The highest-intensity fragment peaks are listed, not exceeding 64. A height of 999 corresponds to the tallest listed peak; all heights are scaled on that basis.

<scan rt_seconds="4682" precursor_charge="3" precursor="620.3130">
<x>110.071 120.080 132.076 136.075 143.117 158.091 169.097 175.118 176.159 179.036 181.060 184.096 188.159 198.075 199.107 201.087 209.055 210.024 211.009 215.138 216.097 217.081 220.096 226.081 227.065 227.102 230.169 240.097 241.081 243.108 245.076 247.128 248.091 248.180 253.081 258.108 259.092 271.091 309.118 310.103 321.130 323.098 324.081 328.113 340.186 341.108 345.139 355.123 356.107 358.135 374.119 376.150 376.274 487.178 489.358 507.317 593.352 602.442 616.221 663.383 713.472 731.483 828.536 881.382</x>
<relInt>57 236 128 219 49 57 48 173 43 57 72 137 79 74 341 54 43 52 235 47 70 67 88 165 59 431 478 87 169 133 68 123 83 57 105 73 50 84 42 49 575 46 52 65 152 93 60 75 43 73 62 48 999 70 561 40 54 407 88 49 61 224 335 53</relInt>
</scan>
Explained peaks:
* 376.274 = y1 +K(+229.16)
* 489.358 = y2 +L
* 602.442 = y3 +L
* 731.483 = y4 +E
* 828.536 = y5 +P
* 243.108 = b2 +NQ
* 358.135 = b3 +D
* 487.178 = b4 +E
* 616.221 = b5 +E
* 713.472 = y4-H2O
* 226.081 = b2-NH3
* 341.108 = b3-NH3
* 340.186 = internal-PEL
* 345.139 = internal-ESQ
* 356.107 = internal-DEE-H2O
* 374.119 = internal-DEE
* 230.169 = intact tag
Rank 1: NQDEESQEAPELLK(+229.16)
Confidence: 0.99
Modifications: a TMT 6/10/11-plex tag on K14 | Molecular formula: C75[13C]4H128N19[15N]O31 | Calculated mass: 1857.9159 Da | Intensity explained: 45% | Neutral mass: 1857.917 Da

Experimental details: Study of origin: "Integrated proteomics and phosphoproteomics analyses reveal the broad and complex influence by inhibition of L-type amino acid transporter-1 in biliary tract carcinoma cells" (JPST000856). The sample derives from Homo sapiens. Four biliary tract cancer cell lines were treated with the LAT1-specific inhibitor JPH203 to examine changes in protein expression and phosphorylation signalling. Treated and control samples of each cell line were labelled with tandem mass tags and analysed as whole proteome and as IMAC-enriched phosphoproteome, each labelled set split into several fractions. Proteins were digested with trypsin. Data were collected on Q Exactive.